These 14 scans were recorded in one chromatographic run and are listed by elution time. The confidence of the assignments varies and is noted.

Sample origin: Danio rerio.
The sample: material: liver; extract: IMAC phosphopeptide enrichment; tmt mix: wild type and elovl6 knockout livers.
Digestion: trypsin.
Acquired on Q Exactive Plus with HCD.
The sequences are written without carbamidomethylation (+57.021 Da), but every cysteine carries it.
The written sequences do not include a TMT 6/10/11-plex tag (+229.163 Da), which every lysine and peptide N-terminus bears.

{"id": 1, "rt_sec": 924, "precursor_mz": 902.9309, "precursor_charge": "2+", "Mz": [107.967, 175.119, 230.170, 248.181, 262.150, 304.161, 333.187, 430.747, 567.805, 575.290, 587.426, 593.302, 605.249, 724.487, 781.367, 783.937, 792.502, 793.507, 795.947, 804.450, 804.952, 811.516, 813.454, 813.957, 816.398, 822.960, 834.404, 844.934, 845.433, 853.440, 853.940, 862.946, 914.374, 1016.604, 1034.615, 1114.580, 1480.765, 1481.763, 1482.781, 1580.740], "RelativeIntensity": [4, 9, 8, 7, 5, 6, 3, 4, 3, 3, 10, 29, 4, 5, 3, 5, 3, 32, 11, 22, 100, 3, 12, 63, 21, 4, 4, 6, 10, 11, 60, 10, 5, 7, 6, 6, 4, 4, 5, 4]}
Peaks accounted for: y1+ = 175.119, y2+ = 262.150, y3+ = 333.187, y5+ = 593.302, y8+ = 914.374, b1+ = 587.426, b2+ = 724.487, y5-H2O+ = 575.290, y8-H3PO4+ = 816.398, b3-H3PO4+ = 793.507, b6-H3PO4+ = 1114.580, precursor-H3PO4++ = 853.940, tag ion = 230.170
Peptide: KHS(ph)PGS(ph)PYASR
Est. probability: 99%
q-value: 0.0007 | Taxon: Danio rerio | Measured neutral mass: 1803.847 Da

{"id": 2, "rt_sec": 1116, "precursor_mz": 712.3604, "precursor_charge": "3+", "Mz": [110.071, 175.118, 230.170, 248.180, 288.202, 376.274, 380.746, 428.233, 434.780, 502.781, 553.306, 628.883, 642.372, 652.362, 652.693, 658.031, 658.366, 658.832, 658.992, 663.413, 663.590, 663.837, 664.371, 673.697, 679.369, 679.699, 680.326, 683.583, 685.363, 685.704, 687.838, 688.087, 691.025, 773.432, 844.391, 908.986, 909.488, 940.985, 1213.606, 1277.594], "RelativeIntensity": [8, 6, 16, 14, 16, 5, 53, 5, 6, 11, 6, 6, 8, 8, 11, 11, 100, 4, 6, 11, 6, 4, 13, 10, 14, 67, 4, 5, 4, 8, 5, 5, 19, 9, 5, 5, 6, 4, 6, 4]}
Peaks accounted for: y1+ = 376.274, y4++ = 380.746, y6++ = 502.781, y9-H3PO4++ = 773.432, b2-CH4SO+ = 428.233, b7-H3PO4+ = 1277.594, precursor-H3PO4+++ = 679.699, precursor-CH4SO+++ = 691.025, tag ion = 230.170
Peptide: M(ox)DS(ph)KDEDVREK
Est. probability: 90%
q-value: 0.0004 | Taxon: Danio rerio | Measured neutral mass: 2134.059 Da

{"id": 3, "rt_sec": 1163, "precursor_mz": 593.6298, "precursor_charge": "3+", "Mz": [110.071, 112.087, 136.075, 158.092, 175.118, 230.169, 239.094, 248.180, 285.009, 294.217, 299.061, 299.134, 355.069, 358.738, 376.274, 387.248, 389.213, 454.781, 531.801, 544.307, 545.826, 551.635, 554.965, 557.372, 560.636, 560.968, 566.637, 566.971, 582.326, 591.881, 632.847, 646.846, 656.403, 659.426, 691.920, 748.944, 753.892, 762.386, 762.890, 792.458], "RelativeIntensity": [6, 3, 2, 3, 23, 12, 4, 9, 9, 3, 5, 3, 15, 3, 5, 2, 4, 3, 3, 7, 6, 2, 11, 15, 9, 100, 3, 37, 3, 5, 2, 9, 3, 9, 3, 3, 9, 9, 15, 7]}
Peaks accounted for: y1+ = 175.118, y3+ = 389.213, b1++ = 294.217, b2++ = 358.738, b3++ = 387.248, y1-NH3+ = 158.092, b6-H3PO4++ = 531.801, b7-H3PO4++ = 582.326, b8-H3PO4++ = 646.846, b10-H3PO4++ = 753.892, precursor-H3PO4+++ = 560.968, imm R-NH3 = 112.087, imm Y = 136.075, tag ion = 230.169
Peptide: KEGYGS(ph)TEVDR
Est. probability: 90%
Competing matches: KEGYGST(ph)EVDR 5%
The doubt is over which residue is modified.
Taxon: Danio rerio | Measured neutral mass: 1777.868 Da

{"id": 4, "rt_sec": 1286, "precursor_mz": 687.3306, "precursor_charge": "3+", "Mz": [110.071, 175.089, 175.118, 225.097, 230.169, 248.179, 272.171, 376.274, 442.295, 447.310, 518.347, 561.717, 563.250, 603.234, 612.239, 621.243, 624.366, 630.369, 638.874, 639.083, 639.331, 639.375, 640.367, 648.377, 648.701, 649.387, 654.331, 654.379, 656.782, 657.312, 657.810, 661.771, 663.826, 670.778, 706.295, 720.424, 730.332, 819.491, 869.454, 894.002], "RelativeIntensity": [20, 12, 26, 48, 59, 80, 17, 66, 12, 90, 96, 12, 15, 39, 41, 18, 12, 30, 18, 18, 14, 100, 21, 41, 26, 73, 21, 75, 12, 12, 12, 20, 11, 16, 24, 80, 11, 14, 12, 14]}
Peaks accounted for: y1+ = 376.274, y2+ = 447.310, y3+ = 518.347, y4+ = 649.387, y5+ = 720.424, y6+ = 819.491, b9++ = 621.243, b10++ = 670.778, b11++ = 706.295, b8-H2O++ = 561.717, b9-H2O++ = 612.239, b10-H2O++ = 661.771, b11-H3PO4++ = 657.312, imm H = 110.071, tag ion = 230.169, b11-H3PO4++ 13C = 657.810
Peptide: SHS(ph)ESDTSTVAMAAK
Est. probability: 40%
Competing matches: S(ph)HSESDTSTVAMAAK 20%; SHSES(ph)DTSTVAMAAK 20%; SHSESDT(ph)STVAMAAK 5%; something unlisted 15%
The doubt is over which residue is modified.
Taxon: Danio rerio | Measured neutral mass: 2058.970 Da

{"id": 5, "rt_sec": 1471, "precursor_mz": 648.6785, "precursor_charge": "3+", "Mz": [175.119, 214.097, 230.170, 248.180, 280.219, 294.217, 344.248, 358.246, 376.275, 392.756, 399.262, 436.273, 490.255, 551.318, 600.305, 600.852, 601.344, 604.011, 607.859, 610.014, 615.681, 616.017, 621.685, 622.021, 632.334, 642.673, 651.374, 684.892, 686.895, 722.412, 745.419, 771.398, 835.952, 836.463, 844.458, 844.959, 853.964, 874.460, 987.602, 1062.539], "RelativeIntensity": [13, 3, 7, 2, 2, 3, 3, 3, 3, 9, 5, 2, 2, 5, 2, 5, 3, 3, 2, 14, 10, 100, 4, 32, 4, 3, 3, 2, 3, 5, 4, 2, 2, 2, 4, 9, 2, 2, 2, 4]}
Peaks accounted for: y1+ = 175.119, y6+ = 632.334, y7+ = 745.419, y8+ = 874.460, y10+ = 1062.539, b1++ = 294.217, b2++ = 358.246, b6++ = 600.305, b10++ = 771.398, b3-H3PO4++ = 392.756, b4-H3PO4++ = 436.273, b6-H3PO4++ = 551.318, b7-H3PO4++ = 607.859, b8-H3PO4++ = 651.374, b9-H3PO4++ = 686.895, b10-H3PO4++ = 722.412, b12-H3PO4++ = 836.463, precursor-H3PO4+++ = 616.017, precursor-H2O+++ = 642.673, tag ion = 230.170
Peptide: KQS(ph)STEISAAVER
Est. probability: 99%
Taxon: Danio rerio | Measured neutral mass: 1943.014 Da

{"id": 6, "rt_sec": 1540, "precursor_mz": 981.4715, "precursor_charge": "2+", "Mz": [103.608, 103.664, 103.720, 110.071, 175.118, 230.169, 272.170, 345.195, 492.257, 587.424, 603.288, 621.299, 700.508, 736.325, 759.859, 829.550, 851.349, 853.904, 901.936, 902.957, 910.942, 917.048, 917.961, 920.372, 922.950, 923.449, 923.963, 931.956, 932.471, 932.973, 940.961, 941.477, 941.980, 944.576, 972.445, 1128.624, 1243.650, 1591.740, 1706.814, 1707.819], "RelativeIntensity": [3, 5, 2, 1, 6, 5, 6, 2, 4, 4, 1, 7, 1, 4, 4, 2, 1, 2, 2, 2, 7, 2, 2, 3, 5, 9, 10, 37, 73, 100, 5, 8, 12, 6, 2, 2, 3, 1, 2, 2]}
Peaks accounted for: y1+ = 175.118, y4+ = 492.257, y5+ = 621.299, y6+ = 736.325, y7+ = 851.349, b1+ = 587.424, b2+ = 700.508, b3+ = 829.550, b4+ = 944.576, y5-H2O+ = 603.288, y8-H3PO4+ = 920.372, b6-H3PO4+ = 1128.624, b7-H3PO4+ = 1243.650, precursor-H3PO4++ = 932.471, tag ion = 230.169, precursor-H3PO4++ 13C = 932.973
Peptide: KIEDS(ph)DDEMSVR
Est. probability: 99%
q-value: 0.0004 | Taxon: Danio rerio | Measured neutral mass: 1960.928 Da

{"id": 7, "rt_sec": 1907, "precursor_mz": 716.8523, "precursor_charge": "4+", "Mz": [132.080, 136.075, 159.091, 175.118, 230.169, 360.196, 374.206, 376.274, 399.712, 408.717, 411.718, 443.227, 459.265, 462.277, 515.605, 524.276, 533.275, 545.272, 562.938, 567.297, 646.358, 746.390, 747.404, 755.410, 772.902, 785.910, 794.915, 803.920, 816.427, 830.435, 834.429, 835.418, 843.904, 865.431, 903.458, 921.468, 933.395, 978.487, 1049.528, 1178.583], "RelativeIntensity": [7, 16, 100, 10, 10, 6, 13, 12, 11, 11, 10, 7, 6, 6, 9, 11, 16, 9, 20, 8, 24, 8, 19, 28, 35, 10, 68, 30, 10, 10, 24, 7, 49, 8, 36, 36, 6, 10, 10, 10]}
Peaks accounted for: y1+ = 175.118, y3+ = 360.196, y4+ = 459.265, y7+ = 755.410, y15++ = 843.904, y15+++ = 562.938, b3+ = 533.275, b4+ = 646.358, b5+ = 747.404, b6+ = 834.429, b7+ = 921.468, b9+ = 1178.583, y14-H3PO4++ = 746.390, y15-H3PO4++ = 794.915, y16-H3PO4++ = 830.435, b6-H2O+ = 816.427, b7-H2O+ = 903.458, int(PGQQR) = 567.297, imm W = 159.091, tag ion = 230.169
Peptide: SESLTSSWAPGQQRPTS(ph)PQAVANR
Est. probability: 95%
Taxon: Danio rerio | Measured neutral mass: 2863.380 Da

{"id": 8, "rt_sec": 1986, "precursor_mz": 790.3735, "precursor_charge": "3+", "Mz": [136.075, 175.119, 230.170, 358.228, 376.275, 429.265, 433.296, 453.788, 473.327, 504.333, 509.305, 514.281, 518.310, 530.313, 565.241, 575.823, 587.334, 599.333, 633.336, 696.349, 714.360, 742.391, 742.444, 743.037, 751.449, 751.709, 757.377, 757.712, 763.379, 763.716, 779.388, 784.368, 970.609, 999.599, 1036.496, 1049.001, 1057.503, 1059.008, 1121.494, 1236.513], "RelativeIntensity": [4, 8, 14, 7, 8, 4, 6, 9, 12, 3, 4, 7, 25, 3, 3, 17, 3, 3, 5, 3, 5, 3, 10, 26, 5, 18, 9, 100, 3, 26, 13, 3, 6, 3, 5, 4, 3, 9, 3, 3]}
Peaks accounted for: y1+ = 175.119, y6++ = 453.788, y7++ = 518.310, y8++ = 575.823, y9++ = 633.336, y11++ = 779.388, b1+ = 358.228, b2+ = 429.265, b3+ = 530.313, y7-H2O++ = 509.305, b4-H3PO4+ = 599.333, b5-H3PO4+ = 714.360, b8-H3PO4+ = 1121.494, b9-H3PO4+ = 1236.513, b15-H3PO4++ = 1049.001, precursor-H3PO4+++ = 757.712, precursor-H2O+++ = 784.368, imm Y = 136.075, tag ion = 230.170
Peptide: QATS(ph)DYEDDEGGKLFR
Est. probability: 98%
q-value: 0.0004 | Taxon: Danio rerio | Measured neutral mass: 2368.099 Da

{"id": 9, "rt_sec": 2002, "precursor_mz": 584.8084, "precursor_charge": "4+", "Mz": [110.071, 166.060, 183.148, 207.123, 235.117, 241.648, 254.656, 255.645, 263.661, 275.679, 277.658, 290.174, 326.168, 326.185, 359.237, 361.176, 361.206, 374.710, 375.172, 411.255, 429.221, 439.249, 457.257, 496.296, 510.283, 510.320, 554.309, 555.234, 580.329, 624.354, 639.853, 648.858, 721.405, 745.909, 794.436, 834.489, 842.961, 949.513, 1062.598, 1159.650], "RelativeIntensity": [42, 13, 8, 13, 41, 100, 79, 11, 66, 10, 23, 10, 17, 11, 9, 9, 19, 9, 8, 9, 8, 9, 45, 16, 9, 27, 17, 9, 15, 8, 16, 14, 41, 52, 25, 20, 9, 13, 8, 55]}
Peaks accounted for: y3+ = 359.237, y4+ = 496.296, y5+ = 624.354, y6+ = 721.405, y6++ = 361.206, y7+ = 834.489, y8+ = 949.513, y9+ = 1062.598, y10+ = 1159.650, y10++ = 580.329, y11++ = 648.858, y13++ = 745.909, y14++ = 794.436, y15++ = 842.961, b3+ = 555.234, y11-H2O++ = 639.853, b3-H3PO4+ = 457.257, b4-H3PO4+ = 554.309, int(PH-CO) = 207.123, int(PH) = 235.117, int(PLD) = 326.168, int(PPPH) = 429.221, int(PLDI) = 439.249, imm H = 110.071
Peptide: GTS(ph)PPPPPHPLDIPQHLAR
Est. probability: 85%
Competing matches: GT(ph)SPPPPPHPLDIPQHLAR 15%
The doubt is over which residue is modified.
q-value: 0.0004 | Taxon: Danio rerio | Measured neutral mass: 2335.204 Da

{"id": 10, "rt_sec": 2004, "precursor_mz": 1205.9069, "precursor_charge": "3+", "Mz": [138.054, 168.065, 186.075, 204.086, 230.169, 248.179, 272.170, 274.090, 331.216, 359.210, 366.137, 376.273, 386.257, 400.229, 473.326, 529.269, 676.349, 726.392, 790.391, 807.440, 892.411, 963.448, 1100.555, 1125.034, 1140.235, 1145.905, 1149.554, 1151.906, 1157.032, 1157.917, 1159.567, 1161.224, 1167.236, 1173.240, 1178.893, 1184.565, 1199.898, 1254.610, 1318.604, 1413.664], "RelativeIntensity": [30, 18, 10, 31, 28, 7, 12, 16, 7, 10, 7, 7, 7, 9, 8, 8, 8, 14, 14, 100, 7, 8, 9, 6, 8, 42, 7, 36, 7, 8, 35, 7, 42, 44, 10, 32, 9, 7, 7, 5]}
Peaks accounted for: y2+ = 272.170, y3+ = 400.229, y4+ = 529.269, y7+ = 892.411, y8+ = 963.448, y10+ = 1159.567, y12++ = 807.440, y18++ = 1149.554, y23++ = 1413.664, b1+ = 359.210, b4+ = 676.349, b5+ = 790.391, b10+ = 1318.604, y18-H3PO4++ = 1100.555, b5-CH4SO+ = 726.392, b10-CH4SO+ = 1254.610, a1+ = 331.216, precursor-H3PO4+++ = 1173.240, precursor-CH4SO+++ = 1184.565, precursor-H2O+++ = 1199.898, tag ion = 230.169
Peptide: EM(ox)GINPTNTDSNTQSS(ph)PKPVASFEEQPR
Est. probability: 65%
Competing matches: EM(ox)GINPTNTDSNTQS(ph)SPKPVASFEEQPR 10%; EM(ox)GINPTNTDS(ph)NTQSSPKPVASFEEQPR 10%; EM(ox)GINPTNTDSNT(ph)QSSPKPVASFEEQPR 5%
The doubt is over which residue is modified.
Taxon: Danio rerio | Measured neutral mass: 3614.699 Da

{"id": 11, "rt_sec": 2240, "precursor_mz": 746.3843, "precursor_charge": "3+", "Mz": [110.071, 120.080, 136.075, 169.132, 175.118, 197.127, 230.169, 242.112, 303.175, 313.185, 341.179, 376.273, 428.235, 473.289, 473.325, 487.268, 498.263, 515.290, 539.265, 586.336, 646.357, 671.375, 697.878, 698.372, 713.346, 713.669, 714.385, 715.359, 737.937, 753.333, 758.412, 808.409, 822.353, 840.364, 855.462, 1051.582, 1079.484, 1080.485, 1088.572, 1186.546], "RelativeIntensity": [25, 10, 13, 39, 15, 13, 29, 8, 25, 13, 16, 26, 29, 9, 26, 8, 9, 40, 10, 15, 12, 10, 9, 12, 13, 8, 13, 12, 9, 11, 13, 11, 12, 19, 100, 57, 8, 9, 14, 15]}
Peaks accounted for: y1+ = 175.118, y5+ = 515.290, y7+ = 671.375, y8+ = 758.412, y9+ = 855.462, y9++ = 428.235, y11+ = 1051.582, b10+ = 1186.546, y5-NH3+ = 498.263, b3-H3PO4+ = 487.268, b4-H3PO4+ = 586.336, b5-H2O+ = 753.333, b6-H2O+ = 840.364, b10-H3PO4+ = 1088.572, int(PV-CO) = 169.132, int(PV) = 197.127, int(PSG) = 242.112, int(VPSG) = 341.179, tag ion = 230.169
Peptide: TSS(ph)VSSISGAPVPSGVPGSVR
Est. probability: 40%
Competing matches: TS(ph)SVSSISGAPVPSGVPGSVR 40%; T(ph)SSVSSISGAPVPSGVPGSVR 10%
The doubt is over which residue is modified.
Taxon: Danio rerio | Measured neutral mass: 2236.131 Da

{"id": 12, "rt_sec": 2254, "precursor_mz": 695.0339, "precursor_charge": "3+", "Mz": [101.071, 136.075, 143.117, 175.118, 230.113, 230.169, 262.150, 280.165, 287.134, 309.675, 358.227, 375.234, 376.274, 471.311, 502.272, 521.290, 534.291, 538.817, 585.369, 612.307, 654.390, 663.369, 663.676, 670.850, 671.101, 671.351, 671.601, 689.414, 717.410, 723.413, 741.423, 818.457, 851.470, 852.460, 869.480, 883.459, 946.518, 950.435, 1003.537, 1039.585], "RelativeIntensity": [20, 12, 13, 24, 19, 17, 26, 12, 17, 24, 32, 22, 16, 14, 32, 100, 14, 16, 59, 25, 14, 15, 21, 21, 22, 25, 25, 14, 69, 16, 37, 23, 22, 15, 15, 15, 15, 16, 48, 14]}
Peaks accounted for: y1+ = 175.118, y2+ = 262.150, y3+ = 375.234, y5+ = 585.369, b1+ = 358.227, b2+ = 521.290, b4+ = 717.410, b5+ = 818.457, b6+ = 946.518, b7+ = 1003.537, y6-H3PO4+ = 654.390, y7-H3PO4+ = 741.423, y8-H3PO4+ = 869.480, y8-NH3+ = 950.435, y10-H3PO4+ = 1039.585, a4+ = 689.414, int(TQ) = 230.113, int(TQG) = 287.134, imm Q = 101.071, imm Y = 136.075, tag ion = 230.169
Peptide: QYPVTQGIQSS(ph)PILSR
Est. probability: 98%
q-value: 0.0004 | Taxon: Danio rerio | Measured neutral mass: 2082.080 Da

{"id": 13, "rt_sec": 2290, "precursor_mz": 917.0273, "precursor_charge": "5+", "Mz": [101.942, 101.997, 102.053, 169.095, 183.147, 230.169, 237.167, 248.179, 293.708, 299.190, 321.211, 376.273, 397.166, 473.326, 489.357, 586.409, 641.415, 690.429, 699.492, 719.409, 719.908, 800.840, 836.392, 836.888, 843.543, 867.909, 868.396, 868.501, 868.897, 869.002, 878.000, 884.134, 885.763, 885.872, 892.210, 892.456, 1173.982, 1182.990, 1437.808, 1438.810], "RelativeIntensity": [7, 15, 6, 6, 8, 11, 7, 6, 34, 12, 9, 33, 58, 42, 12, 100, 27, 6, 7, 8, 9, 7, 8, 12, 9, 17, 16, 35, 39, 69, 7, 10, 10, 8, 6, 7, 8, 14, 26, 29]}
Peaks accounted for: y1+ = 376.273, y2+ = 489.357, y3+ = 586.409, y3++ = 293.708, y4+ = 699.492, y6+ = 843.543, b11++ = 800.840, b18++ = 1182.990, b18-H2O++ = 1173.982, imm E = 102.053, tag ion = 230.169
Peptide: CRDDEHSENEVFSGQESEPIS(ph)PTSPSPTSNQGSLPLK
Est. probability: 15%
Competing matches: CRDDEHSENEVFSGQESEPISPTS(ph)PSPTSNQGSLPLK 15%; CRDDEHSENEVFSGQESEPISPTSPS(ph)PTSNQGSLPLK 15%; CRDDEHSENEVFSGQESEPISPTSPSPTS(ph)NQGSLPLK 5%; something unlisted 50%
The doubt is over which residue is modified.
Measured neutral mass: 4580.100 Da

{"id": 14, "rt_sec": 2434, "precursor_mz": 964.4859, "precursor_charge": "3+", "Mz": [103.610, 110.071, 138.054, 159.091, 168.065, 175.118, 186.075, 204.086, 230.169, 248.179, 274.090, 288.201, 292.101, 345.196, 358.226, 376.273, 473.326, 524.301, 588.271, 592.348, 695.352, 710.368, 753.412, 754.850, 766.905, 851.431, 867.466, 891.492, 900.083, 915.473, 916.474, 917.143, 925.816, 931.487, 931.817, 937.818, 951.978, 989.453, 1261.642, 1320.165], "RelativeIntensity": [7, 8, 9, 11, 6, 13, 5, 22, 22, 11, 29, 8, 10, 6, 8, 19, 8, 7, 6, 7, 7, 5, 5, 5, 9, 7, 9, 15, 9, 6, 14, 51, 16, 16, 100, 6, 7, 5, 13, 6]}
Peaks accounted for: y1+ = 376.273, y3+ = 592.348, y6+ = 891.492, y10+ = 1261.642, b5+ = 851.431, b10-H3PO4++ = 710.368, b11-H3PO4++ = 766.905, b15-H3PO4++ = 951.978, precursor-H3PO4+++ = 931.817, tag ion = 230.169
Peptide: SYELETS(ph)RELLPTGDAEVSEK
Est. probability: 55%
Competing matches: SYELET(ph)SRELLPTGDAEVSEK 30%; something unlisted 15%
The doubt is over which residue is modified.
Taxon: Danio rerio | Measured neutral mass: 2890.436 Da